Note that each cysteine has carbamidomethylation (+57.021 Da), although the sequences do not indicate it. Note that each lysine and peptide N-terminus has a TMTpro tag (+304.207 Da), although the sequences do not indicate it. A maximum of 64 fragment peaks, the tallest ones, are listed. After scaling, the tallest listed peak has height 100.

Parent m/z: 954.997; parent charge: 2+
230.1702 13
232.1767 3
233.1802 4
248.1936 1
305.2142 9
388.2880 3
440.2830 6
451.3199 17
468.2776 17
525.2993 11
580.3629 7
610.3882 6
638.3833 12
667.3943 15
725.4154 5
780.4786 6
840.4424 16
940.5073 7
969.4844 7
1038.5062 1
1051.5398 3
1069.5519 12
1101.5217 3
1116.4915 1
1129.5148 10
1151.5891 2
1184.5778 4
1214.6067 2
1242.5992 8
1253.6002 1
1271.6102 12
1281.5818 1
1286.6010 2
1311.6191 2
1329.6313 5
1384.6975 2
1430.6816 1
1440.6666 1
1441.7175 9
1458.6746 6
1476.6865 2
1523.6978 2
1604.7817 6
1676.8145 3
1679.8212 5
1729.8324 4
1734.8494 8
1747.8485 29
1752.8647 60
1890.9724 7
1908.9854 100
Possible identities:
  YGISDECLSEK, probability 99%
Modified residues: only the fixed ones
Calculated monoisotopic mass: 1907.9796 Da
Share of listed intensity explained: 67%
Bonds covered: 10 of 10
Protein match: Titin (TTN, A0A9F5I8Y1)
Location: 14875-14885
Organism: Python bivittatus
Observed mass: 1907.979 Da
Residues the ladder does not order: none
Ion assignments: 451.3199 [y1 +K], 580.3629 [y2 +E], 667.3943 [y3 +S], 780.4786 [y4 +L], 940.5073 [y5 +C], 1069.5519 [y6 +E], 1184.5778 [y7 +D], 1271.6102 [y8 +S], 1384.6975 [y9 +I], 1441.7175 [y10 +G], 468.2776 [b1 +Y], 525.2993 [b2 +G], 638.3833 [b3 +I], 725.4154 [b4 +S], 840.4424 [b5 +D], 969.4844 [b6 +E], 1129.5148 [b7 +C], 1242.5992 [b8 +L], 1329.6313 [b9 +S], 1458.6746 [b10 +E], 1051.5398 [y6-H2O], 1253.6002 [y8-H2O], 1311.6191 [b9-H2O], 1440.6666 [b10-H2O], 440.2830 [a1], 610.3882 [a3], 1101.5217 [a7], 1214.6067 [a8], 1430.6816 [a10], 1908.9854 [precursor], 305.2142 [tag ion]

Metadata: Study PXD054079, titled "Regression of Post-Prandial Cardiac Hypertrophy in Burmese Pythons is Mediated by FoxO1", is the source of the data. This sample is of Python bivittatus origin. The sample: material: heart ventricle tissue; mixed: pooled feeding timepoints (TMT multiplex). Digested with trypsin. Instrument for these spectra: Q Exactive HF-X. Fragments with a clear isotope pattern were recalculated as singly charged ions.